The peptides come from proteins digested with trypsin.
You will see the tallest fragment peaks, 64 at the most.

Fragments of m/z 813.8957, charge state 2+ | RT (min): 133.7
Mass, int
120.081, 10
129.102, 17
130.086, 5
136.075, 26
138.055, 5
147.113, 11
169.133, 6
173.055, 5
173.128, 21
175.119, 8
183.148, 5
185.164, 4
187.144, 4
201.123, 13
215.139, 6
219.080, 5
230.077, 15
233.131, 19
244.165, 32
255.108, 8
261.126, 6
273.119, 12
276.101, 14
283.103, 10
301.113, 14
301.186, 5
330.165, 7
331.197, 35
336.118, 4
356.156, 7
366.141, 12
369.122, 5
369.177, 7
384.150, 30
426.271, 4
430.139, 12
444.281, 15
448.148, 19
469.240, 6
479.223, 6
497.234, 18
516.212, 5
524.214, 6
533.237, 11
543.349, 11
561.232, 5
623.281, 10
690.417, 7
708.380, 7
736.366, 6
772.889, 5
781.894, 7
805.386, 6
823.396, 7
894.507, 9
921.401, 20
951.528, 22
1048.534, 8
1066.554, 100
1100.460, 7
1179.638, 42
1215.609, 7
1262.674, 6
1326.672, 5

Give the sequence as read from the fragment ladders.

With m/z 813.8957 and charge 2+, the precursor has a neutral mass of 1625.777 Da.

Stepping through the y ions from the C-terminus, beginning from water plus a proton (19.018):
y1 147.113: +128.095 = K
y2 244.165: +97.052 = P
y3 331.197: +87.032 = S
y4 444.281: +113.084 = L/I
y5 543.349: +99.068 = V
y6 690.417: +147.068 = F
y8 894.507: +204.090 = a gap that may be F + G (this step gives no order)
y9 951.528: +57.021 = G
y10 1066.554: +115.026 = a mass that would fit D
y11 1179.638: +113.084 = L/I
y12 1326.672: +147.034 = M(+15.99)
From: last y ion; to: whole peptide (MH+); difference: 300.11 = a gap that may be H + Y, or N + W (this step gives no order)

b-ion series, N-terminus onward, starting at 1.007 (a proton):
b2 173.055: +172.048 = a gap that may be D + G (this step gives no order)
b3 230.077: +57.022 = G
b4 301.113: +71.036 = A
b5 448.148: +147.035 = M(+15.99)
b6 561.232: +113.084 = L/I

So far the sequence reads {172.048}GAM[+15.9949]L{115.026}G{204.090}FVLSPK, with masses in place of the unread parts. L stands for leucine or isoleucine, which have the same mass.

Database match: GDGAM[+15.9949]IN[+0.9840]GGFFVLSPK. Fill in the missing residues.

172.048 = GD (calculated 172.048)
115.026 = N[+0.9840] (calculated 115.027)
204.090 = GF (calculated 204.090)
Whole peptide: calculated 1625.776 Da, measured 1625.777.

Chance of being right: 99%
Peak labels: y(1) = 147.113; y(2) = 244.165; y(3) = 331.197; y(4) = 444.281; y(5) = 543.349; y(6) = 690.417; y(8) = 894.507; y(9) = 951.528; y(10) = 1066.554; y(11) = 1179.638; y(12) = 1326.672; b(2) = 173.055; b(3) = 230.077; b(4) = 301.113; b(5) = 448.148; b(6) = 561.232; y(1)-H2O = 129.102; y(1)-NH3 = 130.086; y(4)-H2O = 426.271; y(10)-H2O = 1048.534; y(12)-CH4SO = 1262.674; b(4)-H2O = 283.103; b(5)-CH4SO = 384.150; b(5)-H2O = 430.139; b(6)-CH4SO = 497.234; a(4) = 273.119; a(6) = 533.237; p-CH4SO++ = 781.894; p-NH3++ = 805.386; internal LS-CO = 173.128; internal LS = 201.123; internal AM[+15.9949] = 219.080; internal M[+15.9949]I-CO = 233.131; internal M[+15.9949]I = 261.126; internal GAM[+15.9949] = 276.101; imm F = 120.081